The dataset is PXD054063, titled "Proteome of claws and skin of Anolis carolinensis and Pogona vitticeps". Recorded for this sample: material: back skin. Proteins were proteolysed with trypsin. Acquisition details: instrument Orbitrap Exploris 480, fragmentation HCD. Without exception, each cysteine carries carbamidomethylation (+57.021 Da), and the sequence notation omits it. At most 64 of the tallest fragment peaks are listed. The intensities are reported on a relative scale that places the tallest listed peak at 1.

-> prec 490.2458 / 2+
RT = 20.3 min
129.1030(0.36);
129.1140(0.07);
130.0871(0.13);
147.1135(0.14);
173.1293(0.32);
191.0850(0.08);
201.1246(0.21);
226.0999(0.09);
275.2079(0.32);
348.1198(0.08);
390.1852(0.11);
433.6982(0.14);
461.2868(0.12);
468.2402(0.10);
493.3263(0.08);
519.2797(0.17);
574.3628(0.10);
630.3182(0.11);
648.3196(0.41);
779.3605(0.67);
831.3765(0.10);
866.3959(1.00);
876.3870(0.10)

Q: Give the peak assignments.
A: 147.1135 is y1 +K; 275.2079 is y2 +K; 519.2797 is y4 +ED; 648.3196 is y5 +E; 779.3605 is y6 +M; 390.1852 is y6++; 866.3959 is y7 +S; 433.6982 is y7++; 201.1246 is b2 +LS; 129.1030 is y1-H2O; 130.0871 is y1-NH3; 630.3182 is y5-H2O; 173.1293 is a2

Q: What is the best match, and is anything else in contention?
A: LSMEEDKK (0.99)

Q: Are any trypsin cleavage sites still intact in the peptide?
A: The chain stayed uncut after K7, which makes 1.

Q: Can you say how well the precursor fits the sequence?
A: Error +8.0 ppm vs. calculated m/z 490.2419.